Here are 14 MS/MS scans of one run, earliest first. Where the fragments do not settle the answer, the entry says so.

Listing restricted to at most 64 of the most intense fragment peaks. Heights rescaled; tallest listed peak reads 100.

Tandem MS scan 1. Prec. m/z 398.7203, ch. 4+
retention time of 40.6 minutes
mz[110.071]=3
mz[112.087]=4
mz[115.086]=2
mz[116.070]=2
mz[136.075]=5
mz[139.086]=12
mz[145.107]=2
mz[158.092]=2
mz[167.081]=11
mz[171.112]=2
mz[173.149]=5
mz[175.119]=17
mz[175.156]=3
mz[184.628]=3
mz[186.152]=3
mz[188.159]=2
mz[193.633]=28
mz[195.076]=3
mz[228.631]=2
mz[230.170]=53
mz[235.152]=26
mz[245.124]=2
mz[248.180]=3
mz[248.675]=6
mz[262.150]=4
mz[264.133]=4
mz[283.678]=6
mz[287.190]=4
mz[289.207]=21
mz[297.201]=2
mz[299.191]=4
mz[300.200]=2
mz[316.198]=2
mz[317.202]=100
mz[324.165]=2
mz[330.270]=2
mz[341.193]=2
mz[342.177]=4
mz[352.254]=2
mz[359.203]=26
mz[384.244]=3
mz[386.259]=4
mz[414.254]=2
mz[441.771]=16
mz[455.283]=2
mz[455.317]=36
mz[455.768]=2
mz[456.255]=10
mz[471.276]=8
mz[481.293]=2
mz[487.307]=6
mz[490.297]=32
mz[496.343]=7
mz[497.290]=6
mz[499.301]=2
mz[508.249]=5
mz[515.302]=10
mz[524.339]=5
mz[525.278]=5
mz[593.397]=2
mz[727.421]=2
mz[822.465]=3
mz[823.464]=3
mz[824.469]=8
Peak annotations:
mz,ion
112.087,R-NH3 immonium
158.092,y1-NH3
175.119,y1
228.631,y4(2+)
230.170,tag ion
245.124,y2-NH3
262.150,y2
289.207,a1
317.202,b1
341.193,y3-H2O
342.177,y3-NH3
359.203,y3
386.259,a2
414.254,b2
441.771,y6-H3PO4(2+)
455.317,internal PK(+229.16)
456.255,y4
487.307,a3
490.297,y7-H3PO4(2+)
497.290,b3-H2O
515.302,b3
525.278,y5-H3PO4
Match: (+229.16)-SPTPK(+229.16)S(+79.97)PPSR (99%)

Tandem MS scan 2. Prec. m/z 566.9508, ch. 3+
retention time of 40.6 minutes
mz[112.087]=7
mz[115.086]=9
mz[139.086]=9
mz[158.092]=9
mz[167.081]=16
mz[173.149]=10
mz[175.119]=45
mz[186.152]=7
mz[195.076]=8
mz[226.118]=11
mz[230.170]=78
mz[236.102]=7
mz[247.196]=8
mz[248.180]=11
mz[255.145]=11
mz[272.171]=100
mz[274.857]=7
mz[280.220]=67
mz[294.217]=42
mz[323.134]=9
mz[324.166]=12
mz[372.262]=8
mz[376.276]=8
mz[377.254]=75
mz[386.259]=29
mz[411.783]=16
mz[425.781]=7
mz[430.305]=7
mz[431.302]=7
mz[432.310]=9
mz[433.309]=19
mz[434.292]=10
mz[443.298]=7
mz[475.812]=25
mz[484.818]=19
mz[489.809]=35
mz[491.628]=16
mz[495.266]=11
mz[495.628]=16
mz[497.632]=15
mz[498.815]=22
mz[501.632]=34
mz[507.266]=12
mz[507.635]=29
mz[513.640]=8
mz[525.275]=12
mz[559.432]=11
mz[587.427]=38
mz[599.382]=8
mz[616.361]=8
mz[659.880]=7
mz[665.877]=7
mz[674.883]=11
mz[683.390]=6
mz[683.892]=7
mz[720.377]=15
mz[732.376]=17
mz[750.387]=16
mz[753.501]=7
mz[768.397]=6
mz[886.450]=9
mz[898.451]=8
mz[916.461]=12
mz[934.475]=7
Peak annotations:
mz,ion
112.087,R-NH3 immonium
158.092,y1-NH3
175.119,y1
230.170,tag ion
255.145,y2-NH3
272.171,y2
294.217,b1(2+)
377.254,b3-H3PO4(2+)
425.781,b4-H3PO4(2+)
489.809,b5-H3PO4(2+)
525.275,y5-H3PO4
559.432,a1
587.427,b1
750.387,y7-H3PO4
753.501,b3-H3PO4
Match: (+229.16)-K(+229.16)PS(+79.97)PQPSS(+79.97)PR (85%) / (+229.16)-K(+229.16)PS(+79.97)PQPS(+79.97)SPR (15%)

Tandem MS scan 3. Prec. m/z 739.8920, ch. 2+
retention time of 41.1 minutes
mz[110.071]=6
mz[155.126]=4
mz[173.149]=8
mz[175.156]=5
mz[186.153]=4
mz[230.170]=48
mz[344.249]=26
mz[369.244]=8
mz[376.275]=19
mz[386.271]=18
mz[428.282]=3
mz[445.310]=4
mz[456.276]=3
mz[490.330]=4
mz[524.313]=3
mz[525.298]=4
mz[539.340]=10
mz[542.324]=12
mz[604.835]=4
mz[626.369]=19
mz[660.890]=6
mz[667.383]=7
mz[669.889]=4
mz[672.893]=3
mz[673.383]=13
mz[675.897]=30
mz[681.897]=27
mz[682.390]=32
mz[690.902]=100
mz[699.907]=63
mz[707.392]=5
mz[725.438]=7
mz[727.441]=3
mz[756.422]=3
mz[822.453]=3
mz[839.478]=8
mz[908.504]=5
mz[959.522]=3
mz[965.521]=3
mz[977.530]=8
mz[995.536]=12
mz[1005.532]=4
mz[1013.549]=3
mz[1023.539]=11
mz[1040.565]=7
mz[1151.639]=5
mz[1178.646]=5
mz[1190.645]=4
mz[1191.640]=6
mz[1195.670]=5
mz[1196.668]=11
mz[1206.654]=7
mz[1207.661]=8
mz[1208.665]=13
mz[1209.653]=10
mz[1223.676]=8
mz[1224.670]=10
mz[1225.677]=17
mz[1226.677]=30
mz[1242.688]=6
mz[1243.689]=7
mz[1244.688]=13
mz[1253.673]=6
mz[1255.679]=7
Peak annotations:
mz,ion
230.170,tag ion
376.275,y1
386.271,b1
445.310,a2
456.276,b2-NH3
539.340,y2
542.324,b3-H3PO4
626.369,y3
690.902,parent-H3PO4(2+)
725.438,y4
822.453,y5-NH3
839.478,y5
908.504,y6-H3PO4
995.536,y7-H3PO4
1005.532,b7-H3PO4
Match: (+229.16)-RSS(+79.97)NVSYK(+229.16) (98%)

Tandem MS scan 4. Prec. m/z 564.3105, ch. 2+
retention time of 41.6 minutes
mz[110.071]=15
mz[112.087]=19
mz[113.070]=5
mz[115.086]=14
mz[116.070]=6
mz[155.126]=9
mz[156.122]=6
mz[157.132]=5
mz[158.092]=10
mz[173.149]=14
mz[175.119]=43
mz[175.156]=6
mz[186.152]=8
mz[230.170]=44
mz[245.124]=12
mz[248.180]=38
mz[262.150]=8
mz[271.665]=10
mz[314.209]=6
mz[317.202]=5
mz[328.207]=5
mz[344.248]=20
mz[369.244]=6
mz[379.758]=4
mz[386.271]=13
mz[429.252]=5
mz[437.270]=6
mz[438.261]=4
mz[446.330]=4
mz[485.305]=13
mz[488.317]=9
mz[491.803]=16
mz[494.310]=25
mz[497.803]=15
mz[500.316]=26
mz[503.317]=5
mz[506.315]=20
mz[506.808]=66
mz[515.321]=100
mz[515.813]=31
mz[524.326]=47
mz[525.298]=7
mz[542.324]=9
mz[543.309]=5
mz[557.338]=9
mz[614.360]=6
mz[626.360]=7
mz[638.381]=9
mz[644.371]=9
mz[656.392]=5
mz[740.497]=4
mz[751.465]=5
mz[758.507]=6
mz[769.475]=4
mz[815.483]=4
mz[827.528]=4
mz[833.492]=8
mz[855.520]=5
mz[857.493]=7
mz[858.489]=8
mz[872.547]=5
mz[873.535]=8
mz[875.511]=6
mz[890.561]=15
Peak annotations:
mz,ion
112.087,R-NH3 immonium
158.092,y1-NH3
175.119,y1
230.170,tag ion
245.124,y2-NH3
262.150,y2
314.209,internal LLS
328.207,b4-H3PO4(2+)
386.271,b1
488.317,y4
515.321,parent-H3PO4(2+)
542.324,b3-H3PO4
557.338,y5-H3PO4
644.371,y6-H3PO4
855.520,b6-H3PO4
Match: (+229.16)-RSS(+79.97)LLSR (85%) / (+229.16)-RS(+79.97)SLLSR (10%)

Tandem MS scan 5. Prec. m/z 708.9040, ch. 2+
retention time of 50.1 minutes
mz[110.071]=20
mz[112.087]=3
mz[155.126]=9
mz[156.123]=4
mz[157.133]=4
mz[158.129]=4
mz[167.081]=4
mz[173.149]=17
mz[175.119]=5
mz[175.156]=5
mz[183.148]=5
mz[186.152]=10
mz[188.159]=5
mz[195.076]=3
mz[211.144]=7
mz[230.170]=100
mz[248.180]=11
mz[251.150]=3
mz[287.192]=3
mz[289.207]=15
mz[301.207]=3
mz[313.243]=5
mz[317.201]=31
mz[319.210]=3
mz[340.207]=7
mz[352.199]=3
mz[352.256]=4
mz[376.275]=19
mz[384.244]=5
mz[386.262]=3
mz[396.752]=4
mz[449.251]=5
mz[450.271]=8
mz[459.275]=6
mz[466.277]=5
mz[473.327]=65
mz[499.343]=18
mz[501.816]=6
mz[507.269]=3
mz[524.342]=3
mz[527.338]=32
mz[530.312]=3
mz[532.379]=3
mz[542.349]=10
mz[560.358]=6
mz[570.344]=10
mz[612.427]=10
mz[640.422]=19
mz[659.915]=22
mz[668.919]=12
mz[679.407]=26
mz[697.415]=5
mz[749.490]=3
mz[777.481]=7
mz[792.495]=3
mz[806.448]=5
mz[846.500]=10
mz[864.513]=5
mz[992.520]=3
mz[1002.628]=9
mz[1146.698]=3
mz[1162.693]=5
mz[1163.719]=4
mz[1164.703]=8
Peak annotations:
mz,ion
110.071,H immonium
183.148,internal PI-CO
211.144,internal PI
230.170,tag ion
251.150,internal IH
289.207,a1
317.201,b1
340.207,y4-H3PO4(2+)
376.275,y1
386.262,a2
396.752,y5-H3PO4(2+)
473.327,y2
499.343,a3
501.816,y7-H3PO4(2+)
527.338,b3
542.349,y3-H3PO4
612.427,a4
640.422,b4
659.915,parent-H3PO4(2+)
679.407,y4-H3PO4
749.490,a5
777.481,b5
792.495,y5-H3PO4
846.500,b6-H3PO4
1002.628,y7-H3PO4
Match: (+229.16)-SPIIHS(+79.97)PK(+229.16) (99%)

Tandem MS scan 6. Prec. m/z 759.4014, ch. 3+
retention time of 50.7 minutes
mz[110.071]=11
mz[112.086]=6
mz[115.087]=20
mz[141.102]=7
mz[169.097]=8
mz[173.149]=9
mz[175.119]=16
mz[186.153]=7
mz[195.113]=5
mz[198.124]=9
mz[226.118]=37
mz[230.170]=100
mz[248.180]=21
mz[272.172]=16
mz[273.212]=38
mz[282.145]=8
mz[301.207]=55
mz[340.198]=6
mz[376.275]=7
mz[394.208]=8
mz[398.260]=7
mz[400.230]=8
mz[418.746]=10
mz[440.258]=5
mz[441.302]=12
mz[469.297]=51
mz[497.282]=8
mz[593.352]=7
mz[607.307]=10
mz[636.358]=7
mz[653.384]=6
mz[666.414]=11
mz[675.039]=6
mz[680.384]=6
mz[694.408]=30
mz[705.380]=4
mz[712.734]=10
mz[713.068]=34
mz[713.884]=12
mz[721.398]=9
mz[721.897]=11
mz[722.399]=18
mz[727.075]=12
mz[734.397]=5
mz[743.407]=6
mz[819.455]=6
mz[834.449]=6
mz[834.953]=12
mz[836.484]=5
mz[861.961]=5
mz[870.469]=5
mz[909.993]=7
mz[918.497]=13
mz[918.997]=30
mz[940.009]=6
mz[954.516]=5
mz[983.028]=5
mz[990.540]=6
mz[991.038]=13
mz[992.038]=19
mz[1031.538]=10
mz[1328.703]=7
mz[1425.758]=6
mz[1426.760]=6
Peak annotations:
mz,ion
112.086,R-NH3 immonium
175.119,y1
230.170,tag ion
273.212,a1
282.145,internal PPS
301.207,b1
394.208,internal PAPQ
398.260,b2
400.230,y3
441.302,a3
469.297,b3
607.307,internal PPSLPD
636.358,y5-NH3
653.384,y5
666.414,a5
694.408,b5
722.399,y6-H3PO4
Match: (+229.16)-APAPQPPSLPDRS(+79.97)PRPQR (85%) / other (15%)

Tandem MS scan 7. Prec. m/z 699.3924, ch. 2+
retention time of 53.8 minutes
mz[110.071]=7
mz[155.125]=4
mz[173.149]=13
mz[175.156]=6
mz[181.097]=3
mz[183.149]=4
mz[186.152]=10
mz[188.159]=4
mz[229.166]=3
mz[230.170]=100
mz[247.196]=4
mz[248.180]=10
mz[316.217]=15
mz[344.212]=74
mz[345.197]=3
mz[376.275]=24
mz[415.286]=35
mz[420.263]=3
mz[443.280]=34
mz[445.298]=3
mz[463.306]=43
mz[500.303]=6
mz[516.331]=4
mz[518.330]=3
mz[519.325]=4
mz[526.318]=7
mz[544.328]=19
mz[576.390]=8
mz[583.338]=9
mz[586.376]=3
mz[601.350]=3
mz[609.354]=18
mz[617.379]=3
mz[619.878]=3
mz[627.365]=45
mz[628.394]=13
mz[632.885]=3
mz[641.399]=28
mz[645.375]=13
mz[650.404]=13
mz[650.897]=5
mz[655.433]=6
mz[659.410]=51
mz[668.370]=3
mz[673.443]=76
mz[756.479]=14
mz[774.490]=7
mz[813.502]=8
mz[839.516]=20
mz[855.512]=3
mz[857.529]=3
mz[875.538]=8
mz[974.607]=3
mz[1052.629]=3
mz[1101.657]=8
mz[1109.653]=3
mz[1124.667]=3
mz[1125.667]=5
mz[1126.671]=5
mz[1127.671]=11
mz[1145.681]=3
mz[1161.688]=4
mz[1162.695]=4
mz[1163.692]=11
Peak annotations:
mz,ion
230.170,tag ion
316.217,a1
344.212,b1
376.275,y1
415.286,a2
443.280,b2
445.298,y2-H2O
463.306,y2
516.331,a3
526.318,b3-H2O
544.328,b3
576.390,y3
627.365,b4-H3PO4
650.404,parent-H3PO4(2+)
655.433,y4-H2O
673.443,y4
756.479,y5-H3PO4
857.529,y6-H3PO4
Match: (+229.16)-NVTT(+79.97)PISK(+229.16) (95%)

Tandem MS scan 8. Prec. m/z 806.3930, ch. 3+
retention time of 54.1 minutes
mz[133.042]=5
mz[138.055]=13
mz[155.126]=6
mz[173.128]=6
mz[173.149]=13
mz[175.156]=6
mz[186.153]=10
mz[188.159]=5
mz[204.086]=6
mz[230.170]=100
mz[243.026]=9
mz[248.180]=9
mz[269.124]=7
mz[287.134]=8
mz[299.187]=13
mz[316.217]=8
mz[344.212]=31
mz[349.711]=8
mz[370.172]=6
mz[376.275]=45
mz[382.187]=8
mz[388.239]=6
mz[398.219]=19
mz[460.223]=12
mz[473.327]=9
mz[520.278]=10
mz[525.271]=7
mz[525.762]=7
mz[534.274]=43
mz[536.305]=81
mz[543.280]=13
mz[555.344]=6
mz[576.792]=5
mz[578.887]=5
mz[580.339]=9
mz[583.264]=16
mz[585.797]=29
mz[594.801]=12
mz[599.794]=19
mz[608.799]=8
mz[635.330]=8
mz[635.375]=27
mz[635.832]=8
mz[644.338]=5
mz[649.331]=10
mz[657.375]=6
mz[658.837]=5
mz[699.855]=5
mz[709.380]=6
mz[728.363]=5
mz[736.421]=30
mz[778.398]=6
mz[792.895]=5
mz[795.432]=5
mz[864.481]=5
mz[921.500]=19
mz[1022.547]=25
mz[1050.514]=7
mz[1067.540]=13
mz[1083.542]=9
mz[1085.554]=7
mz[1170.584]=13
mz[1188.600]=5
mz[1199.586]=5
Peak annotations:
mz,ion
133.042,C(cam) immonium
230.170,tag ion
269.124,internal TGQ-H2O
287.134,internal TGQ
299.187,b3(2+)
316.217,a1
344.212,b1
376.275,y1
398.219,b5-H3PO4(2+)
534.274,b8-H3PO4(2+)
536.305,y2
580.339,b3-NH3
583.264,b8(2+)
599.794,b9-H3PO4(2+)
635.375,y3
649.331,b10-H3PO4(2+)
699.855,b11-H3PO4(2+)
709.380,b4-NH3
728.363,b12-H3PO4(2+)
736.421,y4
795.432,b5-H3PO4
864.481,y5
921.500,y6
1022.547,y7
1067.540,b8-H3PO4
Match: (+229.16)-NPRES(+79.97)TGNMVTGQTVC(+57.02)K(+229.16) (98%)

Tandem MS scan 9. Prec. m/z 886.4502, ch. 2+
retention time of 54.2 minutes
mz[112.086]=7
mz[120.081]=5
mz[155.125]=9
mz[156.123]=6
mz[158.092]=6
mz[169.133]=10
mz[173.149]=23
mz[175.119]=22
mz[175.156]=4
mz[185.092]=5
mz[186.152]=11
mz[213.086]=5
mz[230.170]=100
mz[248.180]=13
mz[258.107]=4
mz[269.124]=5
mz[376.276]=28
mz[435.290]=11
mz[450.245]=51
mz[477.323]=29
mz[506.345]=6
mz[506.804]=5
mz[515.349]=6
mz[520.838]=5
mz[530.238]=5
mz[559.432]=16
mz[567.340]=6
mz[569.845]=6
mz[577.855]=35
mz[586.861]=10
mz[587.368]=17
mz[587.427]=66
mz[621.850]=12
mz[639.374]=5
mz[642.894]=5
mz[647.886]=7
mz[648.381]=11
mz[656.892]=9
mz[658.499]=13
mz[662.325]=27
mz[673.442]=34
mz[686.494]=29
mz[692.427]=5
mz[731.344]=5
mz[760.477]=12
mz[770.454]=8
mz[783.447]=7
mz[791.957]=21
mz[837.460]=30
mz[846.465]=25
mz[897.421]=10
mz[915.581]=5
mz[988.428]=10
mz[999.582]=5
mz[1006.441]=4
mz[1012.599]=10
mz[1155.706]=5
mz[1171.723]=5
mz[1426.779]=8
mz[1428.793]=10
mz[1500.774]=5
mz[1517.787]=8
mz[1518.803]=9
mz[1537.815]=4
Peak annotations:
mz,ion
112.086,R-NH3 immonium
120.081,F immonium
158.092,y1-NH3
175.119,y1
230.170,tag ion
450.245,y3
506.804,b5-H3PO4(2+)
559.432,a1
587.427,b1
658.499,a2
662.325,y5
686.494,b2
731.344,y6-H3PO4
837.460,parent-H3PO4(2+)
988.428,y8-H3PO4
1012.599,b5-H3PO4
Match: (+229.16)-K(+229.16)VPC(+57.02)S(+79.97)PDFQR (99%)

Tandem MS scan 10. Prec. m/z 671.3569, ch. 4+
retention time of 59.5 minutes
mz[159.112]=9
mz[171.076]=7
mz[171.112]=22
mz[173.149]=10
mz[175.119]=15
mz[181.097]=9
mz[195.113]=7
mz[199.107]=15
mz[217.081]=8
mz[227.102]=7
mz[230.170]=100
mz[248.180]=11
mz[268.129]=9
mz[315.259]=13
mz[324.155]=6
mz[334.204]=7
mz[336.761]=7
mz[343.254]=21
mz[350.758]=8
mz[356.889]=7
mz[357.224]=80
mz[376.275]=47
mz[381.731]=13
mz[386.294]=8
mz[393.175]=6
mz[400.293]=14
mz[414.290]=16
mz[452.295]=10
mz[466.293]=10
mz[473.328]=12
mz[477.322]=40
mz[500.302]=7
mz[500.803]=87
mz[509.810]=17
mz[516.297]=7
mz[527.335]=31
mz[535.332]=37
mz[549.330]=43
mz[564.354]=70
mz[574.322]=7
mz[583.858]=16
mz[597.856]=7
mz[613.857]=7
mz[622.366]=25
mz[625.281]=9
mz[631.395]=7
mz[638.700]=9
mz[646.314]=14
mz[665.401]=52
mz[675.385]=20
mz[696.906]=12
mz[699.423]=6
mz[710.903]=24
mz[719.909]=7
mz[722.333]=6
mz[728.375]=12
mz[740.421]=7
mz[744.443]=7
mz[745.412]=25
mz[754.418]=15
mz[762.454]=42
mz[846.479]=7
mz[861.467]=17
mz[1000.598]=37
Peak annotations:
mz,ion
171.112,internal TP-CO
181.097,internal TP-H2O
195.113,internal PP
199.107,internal TP
217.081,internal ES
227.102,internal PE
230.170,tag ion
315.259,a1
324.155,internal PPE
343.254,b1
376.275,y1
381.731,y5(2+)
386.294,a2
414.290,b2
466.293,b4(2+)
477.322,y2
500.803,b5-H3PO4(2+)
549.330,b6-H3PO4(2+)
564.354,y3
574.322,b3
597.856,b7-H3PO4(2+)
625.281,internal PPESVD
665.401,y4
710.903,b9-H3PO4(2+)
744.443,y5-H2O
754.418,b10-H3PO4(2+)
762.454,y5
846.479,y6-NH3
861.467,b12-H3PO4(2+)
1000.598,b5-H3PO4
Match: (+229.16)-IAC(+57.02)K(+229.16)S(+79.97)PPPESVDTPTSTK(+229.16) (99%)

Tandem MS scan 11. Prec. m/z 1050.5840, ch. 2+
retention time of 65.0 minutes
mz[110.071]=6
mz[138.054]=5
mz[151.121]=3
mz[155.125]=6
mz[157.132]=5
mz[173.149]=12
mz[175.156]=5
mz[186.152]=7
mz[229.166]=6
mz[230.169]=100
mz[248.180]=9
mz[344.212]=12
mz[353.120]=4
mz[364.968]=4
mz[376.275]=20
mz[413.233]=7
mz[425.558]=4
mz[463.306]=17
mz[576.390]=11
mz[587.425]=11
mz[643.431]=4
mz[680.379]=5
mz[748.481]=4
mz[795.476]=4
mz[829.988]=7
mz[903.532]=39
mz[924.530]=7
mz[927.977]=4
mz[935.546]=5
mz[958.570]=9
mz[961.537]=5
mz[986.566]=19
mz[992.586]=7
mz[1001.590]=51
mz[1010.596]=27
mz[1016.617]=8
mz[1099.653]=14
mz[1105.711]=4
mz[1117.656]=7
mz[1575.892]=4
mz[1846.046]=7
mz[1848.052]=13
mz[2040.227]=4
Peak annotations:
mz,ion
230.169,tag ion
344.212,b1
376.275,y1
413.233,b2-H3PO4
463.306,y2
576.390,y3
795.476,y10(2+)
829.988,y11-H3PO4(2+)
903.532,y6
986.566,b5-H3PO4
1001.590,parent-H3PO4(2+)
1016.617,y7
1099.653,b6-H3PO4
Match: (+229.16)-NS(+79.97)SEK(+229.16)LPTELSK(+229.16) (90%) / (+229.16)-NSS(+79.97)EK(+229.16)LPTELSK(+229.16) (5%)

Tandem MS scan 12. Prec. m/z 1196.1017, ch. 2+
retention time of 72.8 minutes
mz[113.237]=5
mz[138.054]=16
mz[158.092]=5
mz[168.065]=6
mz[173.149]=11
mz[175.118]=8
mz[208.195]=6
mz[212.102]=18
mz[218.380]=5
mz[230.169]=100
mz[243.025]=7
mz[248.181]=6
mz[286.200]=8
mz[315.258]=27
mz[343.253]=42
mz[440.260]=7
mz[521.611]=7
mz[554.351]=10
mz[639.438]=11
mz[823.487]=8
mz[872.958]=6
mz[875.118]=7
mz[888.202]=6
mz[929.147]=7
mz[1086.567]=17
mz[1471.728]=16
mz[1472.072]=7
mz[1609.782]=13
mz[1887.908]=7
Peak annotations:
mz,ion
158.092,y1-NH3
175.118,y1
230.169,tag ion
315.258,a1
343.253,b1
440.260,y4
554.351,b3
823.487,b6-H3PO4
1086.567,y12
Match: (+229.16)-LPNLSS(+79.97)PSAEGPPGPPSGPAPR (55%) / (+229.16)-LPNLS(+79.97)SPSAEGPPGPPSGPAPR (25%) / (+229.16)-LPNLSSPS(+79.97)AEGPPGPPSGPAPR (10%)

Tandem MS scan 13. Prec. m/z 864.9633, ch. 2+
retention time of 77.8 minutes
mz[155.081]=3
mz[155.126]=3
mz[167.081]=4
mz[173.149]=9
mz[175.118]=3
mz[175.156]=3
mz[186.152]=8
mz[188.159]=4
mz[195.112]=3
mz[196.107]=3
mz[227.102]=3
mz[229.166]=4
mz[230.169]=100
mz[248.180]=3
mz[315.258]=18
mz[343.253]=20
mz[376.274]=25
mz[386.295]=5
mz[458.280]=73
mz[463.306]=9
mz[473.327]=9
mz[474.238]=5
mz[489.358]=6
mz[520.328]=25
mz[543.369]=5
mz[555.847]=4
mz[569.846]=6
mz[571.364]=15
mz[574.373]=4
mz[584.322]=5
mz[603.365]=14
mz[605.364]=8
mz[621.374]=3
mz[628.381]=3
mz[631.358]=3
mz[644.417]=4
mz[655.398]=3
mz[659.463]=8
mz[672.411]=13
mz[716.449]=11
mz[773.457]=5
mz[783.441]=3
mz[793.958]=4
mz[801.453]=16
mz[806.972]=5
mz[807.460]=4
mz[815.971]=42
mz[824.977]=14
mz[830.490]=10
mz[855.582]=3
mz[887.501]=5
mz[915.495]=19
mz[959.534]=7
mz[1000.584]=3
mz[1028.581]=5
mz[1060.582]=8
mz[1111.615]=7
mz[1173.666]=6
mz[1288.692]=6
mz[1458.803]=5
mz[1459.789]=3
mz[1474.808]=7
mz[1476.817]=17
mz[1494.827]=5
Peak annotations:
mz,ion
230.169,tag ion
315.258,a1
343.253,b1
376.274,y1
458.280,b2
463.306,y2
520.328,y3
543.369,a3
571.364,b3
603.365,y4-H3PO4
644.417,a4
672.411,b4
716.449,y5-H3PO4
773.457,a5
783.441,b5-H2O
801.453,b5
815.971,parent-H3PO4(2+)
830.490,y6-H3PO4
887.501,a6
915.495,b6
959.534,y7-H3PO4
1000.584,a7
1028.581,b7
1060.582,y8-H3PO4
1111.615,b8-H3PO4
1173.666,y9-H3PO4
1288.692,y10-H3PO4
Match: (+229.16)-LDLTENLT(+79.97)GSK(+229.16) (99%)

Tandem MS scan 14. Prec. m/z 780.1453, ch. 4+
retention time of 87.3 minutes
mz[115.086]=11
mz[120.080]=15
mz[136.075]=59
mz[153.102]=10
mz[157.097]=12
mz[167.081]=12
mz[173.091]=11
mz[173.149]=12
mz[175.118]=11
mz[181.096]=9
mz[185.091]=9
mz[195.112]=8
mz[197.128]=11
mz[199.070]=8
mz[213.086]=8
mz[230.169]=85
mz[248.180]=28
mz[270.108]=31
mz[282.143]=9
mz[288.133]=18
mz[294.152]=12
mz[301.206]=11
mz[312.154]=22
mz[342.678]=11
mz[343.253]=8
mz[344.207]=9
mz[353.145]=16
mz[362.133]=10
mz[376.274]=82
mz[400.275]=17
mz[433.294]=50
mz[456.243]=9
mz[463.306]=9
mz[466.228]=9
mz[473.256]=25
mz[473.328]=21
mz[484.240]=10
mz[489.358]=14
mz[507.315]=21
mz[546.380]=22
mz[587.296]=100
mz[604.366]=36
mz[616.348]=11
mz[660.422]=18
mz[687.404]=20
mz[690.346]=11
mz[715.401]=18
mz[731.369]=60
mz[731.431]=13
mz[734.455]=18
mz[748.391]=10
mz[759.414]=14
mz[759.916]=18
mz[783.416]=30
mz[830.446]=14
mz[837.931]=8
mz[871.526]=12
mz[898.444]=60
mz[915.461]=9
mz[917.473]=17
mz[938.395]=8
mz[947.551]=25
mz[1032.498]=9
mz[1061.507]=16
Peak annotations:
mz,ion
136.075,Y immonium
230.169,tag ion
282.143,internal PPS
312.154,internal PVD
376.274,y1
473.256,b2
484.240,internal PPSTT
507.315,y2
587.296,b3
604.366,y3
687.404,y4-H3PO4
759.414,y12-H3PO4(2+)
759.916,y12-H3PO4(2+) iso1
783.416,b5
871.526,y6-H3PO4
898.444,b6
1061.507,b7
Match: (+229.16)-NENPVDYTVQIPPSTTYAIT(+79.97)PMK(+229.16) (99%)

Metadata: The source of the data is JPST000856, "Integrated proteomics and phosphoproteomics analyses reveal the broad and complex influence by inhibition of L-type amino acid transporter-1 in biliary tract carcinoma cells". Biological source: Homo sapiens. The sample: strain: HuCCT1; material: biliary tract cancer cells; extract: IMAC phosphopeptide enrichment. Enzyme used for proteolysis: trypsin. Acquired on Q Exactive.